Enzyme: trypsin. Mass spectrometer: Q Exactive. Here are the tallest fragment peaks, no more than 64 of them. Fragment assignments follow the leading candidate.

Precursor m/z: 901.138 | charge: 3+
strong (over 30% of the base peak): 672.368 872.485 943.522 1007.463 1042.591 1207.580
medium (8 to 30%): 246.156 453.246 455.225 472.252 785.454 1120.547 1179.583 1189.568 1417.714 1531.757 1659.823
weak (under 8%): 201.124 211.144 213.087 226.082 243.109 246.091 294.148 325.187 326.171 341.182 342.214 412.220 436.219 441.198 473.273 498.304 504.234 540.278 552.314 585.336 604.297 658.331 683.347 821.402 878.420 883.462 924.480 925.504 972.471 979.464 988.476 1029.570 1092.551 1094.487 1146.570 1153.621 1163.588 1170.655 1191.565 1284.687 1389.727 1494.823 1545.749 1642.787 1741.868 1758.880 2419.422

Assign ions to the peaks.
mz,ion
246.156,y2 +AR
472.252,y4 +PE
585.336,y5 +I
672.368,y6 +S
785.454,y7 +I
872.485,y8 +S
943.522,y9 +A
1042.591,y10 +V
1170.655,y11 +Q
1284.687,y12 +N
1494.823,y14 +PL
498.304,b4
658.331,b5 +C[Carbamidomethyl]
821.402,b6 +Y
878.420,b7 +G
1007.463,b8 +E
504.234,b8²⁺
1120.547,b9 +L
1207.580,b10 +S
604.297,b10²⁺
1417.714,b12 +PL
1531.757,b13 +N
1659.823,b14 +Q
1758.880,b15 +V
455.225,y4-NH3
925.504,y9-H2O
1153.621,y11-NH3
1189.568,b10-H2O
1642.787,b14-NH3
1741.868,b15-NH3
979.464,a8
1092.551,a9
1179.583,a10
1389.727,a12
201.124,int. LS
211.144,int. PL
243.109,int. NQ
325.187,int. PLN
412.220,int. SPLN
453.246,int. PLNQ
552.314,int. PLNQV

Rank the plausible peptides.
{"IRVEC[Carbamidomethyl]YGELSPLNQVASISIPEAR": "99%"}

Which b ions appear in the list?
b4, b5, b6, b7, b8, b9, b10, b12, b13, b14 and b15.